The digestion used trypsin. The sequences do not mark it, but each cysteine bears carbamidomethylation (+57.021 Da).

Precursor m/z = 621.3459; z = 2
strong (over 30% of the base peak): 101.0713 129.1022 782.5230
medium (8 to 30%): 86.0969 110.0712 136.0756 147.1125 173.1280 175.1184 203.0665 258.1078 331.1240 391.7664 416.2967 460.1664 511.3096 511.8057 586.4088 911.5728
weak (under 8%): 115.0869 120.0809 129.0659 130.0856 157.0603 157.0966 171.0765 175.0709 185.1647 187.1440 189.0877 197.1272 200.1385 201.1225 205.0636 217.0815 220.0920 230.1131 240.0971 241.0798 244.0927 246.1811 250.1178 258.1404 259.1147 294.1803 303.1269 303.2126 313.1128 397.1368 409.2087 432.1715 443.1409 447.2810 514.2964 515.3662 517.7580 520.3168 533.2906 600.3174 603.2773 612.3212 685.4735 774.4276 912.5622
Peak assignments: y1 (175.1184); y2 (303.2126); y3 (416.2967); y4 (515.3662); y5 (586.4088); y6 (685.4735); y7 (782.5230); y7 2+ (391.7664); y8 (911.5728); y9 2+ (520.3168); b2 (203.0665); b3 (331.1240); b4 (460.1664); y8-H2O 2+ (447.2810); y9-H2O 2+ (511.3096); y9-NH3 2+ (511.8057); b3-H2O (313.1128); b4-NH3 (443.1409); a2 (175.0709); a3 (303.1269); a4 (432.1715); int PV (197.1272); int QE-CO (230.1131); int QE-H2O (240.0971); int DQ (244.0927); int QE (258.1078); Imm-L/I (86.0969); Imm-Q (101.0713)
Peptide: SDQEPVAVLKR, 99%
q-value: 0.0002
Observed mass: 1240.677 Da
Stretches of unproven order: S1-D2